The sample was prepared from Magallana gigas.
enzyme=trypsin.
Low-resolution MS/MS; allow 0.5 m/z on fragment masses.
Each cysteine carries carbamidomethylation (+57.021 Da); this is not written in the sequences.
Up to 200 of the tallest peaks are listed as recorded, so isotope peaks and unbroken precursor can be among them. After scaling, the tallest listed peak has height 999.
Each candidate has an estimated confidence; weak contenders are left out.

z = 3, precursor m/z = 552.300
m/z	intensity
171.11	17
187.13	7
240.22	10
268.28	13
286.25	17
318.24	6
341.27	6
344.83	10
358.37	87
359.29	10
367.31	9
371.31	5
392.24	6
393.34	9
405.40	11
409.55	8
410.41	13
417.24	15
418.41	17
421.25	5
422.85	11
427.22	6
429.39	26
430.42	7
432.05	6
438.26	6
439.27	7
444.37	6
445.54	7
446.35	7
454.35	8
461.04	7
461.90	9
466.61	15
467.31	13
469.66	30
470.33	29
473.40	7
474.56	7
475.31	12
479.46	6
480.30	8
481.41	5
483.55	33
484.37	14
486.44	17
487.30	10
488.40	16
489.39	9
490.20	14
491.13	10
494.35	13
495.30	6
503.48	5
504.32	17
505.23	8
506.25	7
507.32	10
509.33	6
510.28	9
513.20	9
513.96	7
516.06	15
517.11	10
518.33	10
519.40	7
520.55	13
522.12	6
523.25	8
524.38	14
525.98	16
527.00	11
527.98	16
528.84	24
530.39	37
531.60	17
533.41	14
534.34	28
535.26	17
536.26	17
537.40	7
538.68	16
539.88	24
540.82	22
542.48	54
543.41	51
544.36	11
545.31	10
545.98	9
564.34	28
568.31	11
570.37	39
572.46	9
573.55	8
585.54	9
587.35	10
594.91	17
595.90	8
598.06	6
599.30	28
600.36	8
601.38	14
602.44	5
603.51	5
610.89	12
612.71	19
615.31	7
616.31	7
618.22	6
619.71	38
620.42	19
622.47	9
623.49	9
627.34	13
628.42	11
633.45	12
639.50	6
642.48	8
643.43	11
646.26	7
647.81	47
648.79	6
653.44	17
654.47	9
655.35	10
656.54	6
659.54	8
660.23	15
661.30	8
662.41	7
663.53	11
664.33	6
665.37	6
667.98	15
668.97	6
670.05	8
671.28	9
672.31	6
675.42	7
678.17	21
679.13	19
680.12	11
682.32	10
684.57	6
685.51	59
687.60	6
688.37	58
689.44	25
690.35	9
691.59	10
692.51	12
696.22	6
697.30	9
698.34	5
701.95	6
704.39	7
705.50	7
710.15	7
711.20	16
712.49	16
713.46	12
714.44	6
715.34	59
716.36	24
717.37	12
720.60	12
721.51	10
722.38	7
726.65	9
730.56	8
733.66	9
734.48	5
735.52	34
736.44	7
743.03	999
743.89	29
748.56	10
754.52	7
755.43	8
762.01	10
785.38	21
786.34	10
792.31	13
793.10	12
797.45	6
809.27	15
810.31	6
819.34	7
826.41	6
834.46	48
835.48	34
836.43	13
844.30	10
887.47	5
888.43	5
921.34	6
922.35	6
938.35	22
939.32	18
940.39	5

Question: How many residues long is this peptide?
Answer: 15 residues.

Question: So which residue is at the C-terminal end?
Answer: K = lysine.

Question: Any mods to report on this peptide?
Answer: The answer is no.

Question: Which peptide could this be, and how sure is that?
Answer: AVDMVVTELTNVVHK
ID confidence: high

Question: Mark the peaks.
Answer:
* 470.33 = y8^2+
* 570.37 = y10^2+ +VT
* 685.51 = y12^2+ +MV
* 743.03 = y13^2+ +D
* 358.37 = b7^2+
* 530.39 = b10^2+ +ELT

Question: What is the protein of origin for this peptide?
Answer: Dynamin (A0A8W8LHN7), residues 428 to 442 (not unique: other genes encoding it, 3).